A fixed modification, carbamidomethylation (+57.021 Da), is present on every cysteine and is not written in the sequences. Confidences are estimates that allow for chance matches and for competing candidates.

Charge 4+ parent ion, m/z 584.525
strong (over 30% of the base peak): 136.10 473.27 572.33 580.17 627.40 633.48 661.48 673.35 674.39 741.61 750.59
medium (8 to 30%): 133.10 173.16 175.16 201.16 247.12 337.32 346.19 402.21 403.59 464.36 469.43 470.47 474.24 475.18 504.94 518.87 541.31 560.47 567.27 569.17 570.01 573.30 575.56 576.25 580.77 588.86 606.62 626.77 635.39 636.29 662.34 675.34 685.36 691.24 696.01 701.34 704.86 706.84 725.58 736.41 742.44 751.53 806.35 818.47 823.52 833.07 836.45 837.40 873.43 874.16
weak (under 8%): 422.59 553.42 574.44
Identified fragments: 175.16 is y1+; 402.21 is y3+; 473.27 is y4+; 572.33 is y5+; 673.35 is y6+; 836.45 is y7+; 346.19 is b5++; 806.35 is b6+; 469.43 is b7++; 518.87 is b8++; 569.17 is b9++; 626.77 is b10++; 706.84 is b11++; 750.59 is b12++; 818.47 is y7-H2O+; 337.32 is y6++ or b5-H2O++; 580.17 is p-H2O++++; 136.10 is imm(Y); 474.24 is y4+ isotope; 573.30 is y5+ isotope; 674.39 is y6+ isotope; 837.40 is y7+ isotope
Rank 1: RNEKYDMVTDCSYTVAQVR (very strong, 99%)
Intensity explained: 54% | Bond coverage: 13 of 18 | From protein: Olfactomedin-like protein 3 (Olfml3, Q8BK62) | Precursor neutral mass: 2334.071 Da

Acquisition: organism=Mus musculus. Recorded for this sample: material: foetal testis; time: embryonic day 16.5; genotype: wild type; treatment: benzonase; extract: anti-HA immunoprecipitation. Digestion: trypsin. The peptide ions were fragmented by HCD; the mass spectrometer was Orbitrap Fusion Lumos. Fragment m/z values are accurate only to about 0.5.